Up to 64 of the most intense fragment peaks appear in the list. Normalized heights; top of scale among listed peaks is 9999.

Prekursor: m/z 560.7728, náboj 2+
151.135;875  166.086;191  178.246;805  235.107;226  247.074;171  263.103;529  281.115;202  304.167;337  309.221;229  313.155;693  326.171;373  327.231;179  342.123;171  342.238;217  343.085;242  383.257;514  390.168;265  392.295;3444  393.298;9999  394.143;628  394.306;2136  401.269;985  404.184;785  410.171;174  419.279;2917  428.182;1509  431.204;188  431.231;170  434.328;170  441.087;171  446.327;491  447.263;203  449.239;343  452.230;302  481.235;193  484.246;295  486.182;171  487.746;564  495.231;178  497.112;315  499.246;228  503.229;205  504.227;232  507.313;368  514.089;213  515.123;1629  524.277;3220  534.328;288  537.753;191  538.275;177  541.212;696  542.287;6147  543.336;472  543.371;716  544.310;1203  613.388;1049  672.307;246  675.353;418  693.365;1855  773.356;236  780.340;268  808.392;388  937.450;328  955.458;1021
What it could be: {"IYATIMDFF": "confident, 99%"}
Chemical formula: C55H77N9O14S | Monoisotopic mass: 1119.5311 Da | Mass error: -0.0 ppm | Matched intensity: 17% | Protein: NFU1 iron-sulfur cluster scaffold homolog, mitochondrial (NFU1, Q9UMS0) | Protein positions: 137-145 | Stretches of unproven order: I1-A3, I5-M6
Peak assignments: 166.086 y1+, 313.155 y2+, 428.182 y3+, 672.307 y5+, 773.356 y6+, 449.239 b4+, 693.365 b6+, 808.392 b7+, 955.458 b8+, 410.171 y3-H2O+, 541.212 y4-H2O+, 431.231 b4-H2O+, 544.310 b5-H2O+, 675.353 b6-H2O+, 937.450 b8-H2O+

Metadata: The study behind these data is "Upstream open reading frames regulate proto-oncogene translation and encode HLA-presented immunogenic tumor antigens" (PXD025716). The sample was prepared from Homo sapiens. Sample conditions: material: CD34-enriched hematopoietic progenitor cells from mobilized blood; clinical group: benign (no hematological malignancy); extract: HLA class I peptides (W6/32 immunoaffinity); method: nano-LC-MS/MS, Orbitrap Fusion Lumos, CID, positive. Protease digestion: not performed. The method of fragmentation was CID.